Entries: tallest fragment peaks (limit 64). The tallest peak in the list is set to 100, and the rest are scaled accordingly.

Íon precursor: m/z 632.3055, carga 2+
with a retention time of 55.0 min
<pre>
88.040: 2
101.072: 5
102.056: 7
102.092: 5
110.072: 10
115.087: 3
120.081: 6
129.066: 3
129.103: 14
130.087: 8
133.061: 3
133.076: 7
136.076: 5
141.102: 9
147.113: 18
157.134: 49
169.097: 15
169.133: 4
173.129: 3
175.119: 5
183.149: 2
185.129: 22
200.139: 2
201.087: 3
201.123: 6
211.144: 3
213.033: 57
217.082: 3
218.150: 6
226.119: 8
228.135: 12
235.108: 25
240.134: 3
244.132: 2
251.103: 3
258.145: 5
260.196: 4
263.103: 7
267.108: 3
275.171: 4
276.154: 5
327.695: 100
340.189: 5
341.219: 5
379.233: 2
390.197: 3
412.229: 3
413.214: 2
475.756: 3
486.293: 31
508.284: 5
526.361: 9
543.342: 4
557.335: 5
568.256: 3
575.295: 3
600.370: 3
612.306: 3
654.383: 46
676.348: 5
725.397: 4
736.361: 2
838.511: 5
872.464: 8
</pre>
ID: DFEPVTYGHAK (confidence 99%)
PTMs: none
Monoisotopic mass: 1262.5932 Da
Error: +2.6 ppm
Backbone bonds with an ion: 7 of 10
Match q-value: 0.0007
Protein match: Piezo-type mechanosensitive ion channel component 1 (pezo-1, A0A061ACU2)
Position in protein: 1388-1398
Organism: Caenorhabditis elegans
Observed mass: 1262.596 Da
Order not fixed by the main ion series: D1-F2, P4-V5, G8-H9
Assignments: 147.113 -> y1 +K; 218.150 -> y2 +A; 412.229 -> y4 +GH; 575.295 -> y5 +Y; 676.348 -> y6 +T; 872.464 -> y8 +PV; 263.103 -> b2 +DF; 129.103 -> y1-H2O; 130.087 -> y1-NH3; 200.139 -> y2-H2O; 201.123 -> y2-NH3; 88.040 -> a1; 235.108 -> a2; 102.056 -> immonium E; 110.072 -> immonium H; 120.081 -> immonium F; 136.076 -> immonium Y

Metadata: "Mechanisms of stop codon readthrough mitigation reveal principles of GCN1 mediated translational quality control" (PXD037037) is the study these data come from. Organisms in this study: Caenorhabditis elegans and Homo sapiens. Cleavage enzyme: trypsin. Mass spectrometer: Q Exactive HF. Fragmentation method: HCD.